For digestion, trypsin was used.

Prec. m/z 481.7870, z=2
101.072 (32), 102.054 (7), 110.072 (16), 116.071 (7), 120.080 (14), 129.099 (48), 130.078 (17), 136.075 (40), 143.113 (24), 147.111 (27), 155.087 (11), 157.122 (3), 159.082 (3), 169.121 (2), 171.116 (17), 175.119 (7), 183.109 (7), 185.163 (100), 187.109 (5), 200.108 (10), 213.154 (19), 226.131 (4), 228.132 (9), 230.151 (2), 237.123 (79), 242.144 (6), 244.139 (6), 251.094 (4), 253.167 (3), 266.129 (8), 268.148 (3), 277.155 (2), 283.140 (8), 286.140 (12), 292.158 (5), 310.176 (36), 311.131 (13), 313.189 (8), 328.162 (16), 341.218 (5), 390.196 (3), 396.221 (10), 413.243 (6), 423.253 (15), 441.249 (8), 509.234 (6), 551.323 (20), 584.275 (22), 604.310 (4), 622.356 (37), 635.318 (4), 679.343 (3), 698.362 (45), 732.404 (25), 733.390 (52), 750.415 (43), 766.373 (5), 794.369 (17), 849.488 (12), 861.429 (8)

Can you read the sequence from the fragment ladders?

Precursor m/z 481.7870, charge 2+, neutral mass 961.559 Da.

y ions in order from the C-terminus, measured from water plus a proton (19.018):
y1 147.111: +128.093 = K
y2 310.176: +163.065 = Y
y3 423.253: +113.077 = L/I
y ion 551.323: +128.070 = maybe Q, or A + G; order not shown
y ion 622.356: +71.033 = A
y ion 750.415: +128.059 = Q
y ion 849.488: +99.073 = V
From: last y ion; to: whole peptide (MH+); difference: 113.08 = L/I

From these steps alone: LVQA[128.070]LYK. I and L are not distinguished.

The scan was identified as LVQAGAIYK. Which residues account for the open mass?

128.070: GA, 128.059 by calculation
Peptide mass: 961.560 Da (calculated).

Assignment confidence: 0.99
Ion assignments: y1 +K 147.111 | y2 +Y 310.176 | y3 +I 423.253 | y5 +GA 551.323 | y6 +A 622.356 | y7 +Q 750.415 | y8 +V 849.488 | b3 +LVQ 341.218 | y7-NH3 733.390 | a2 185.163 | int(AGAI) 313.189 | int(QAGA) 328.162 | imm Q 101.072 | imm Y 136.075